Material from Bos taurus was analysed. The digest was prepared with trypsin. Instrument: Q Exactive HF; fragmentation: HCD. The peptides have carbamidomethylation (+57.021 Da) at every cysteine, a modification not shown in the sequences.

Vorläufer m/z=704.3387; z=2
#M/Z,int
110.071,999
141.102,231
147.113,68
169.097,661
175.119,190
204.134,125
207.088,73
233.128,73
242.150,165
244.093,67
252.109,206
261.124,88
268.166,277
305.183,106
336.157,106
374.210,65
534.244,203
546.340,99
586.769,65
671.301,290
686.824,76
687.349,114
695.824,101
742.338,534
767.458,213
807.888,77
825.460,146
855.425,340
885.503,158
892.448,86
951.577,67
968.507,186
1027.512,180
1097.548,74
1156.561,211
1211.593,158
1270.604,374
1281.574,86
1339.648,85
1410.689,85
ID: HNESDSVLFFGR, 0.90
Modifications: none | Chemical formula: C62H90N18O20 | Theoretical neutral mass: 1406.6579 Da | Share of listed intensity explained: 32% | Backbone bonds with an ion: 5 of 11 | Observed mass: 1406.663 Da | Stretches of unproven order: S4-D5, S6-G11
Peak labels: immonium H 110.071 | y_1+ 175.119 | b_2+ 252.109 | precursor-NH3++ 695.824 | y_7+ 825.460 | y_9+ 1027.512 | y_10+ 1156.561 | y_11+ 1270.604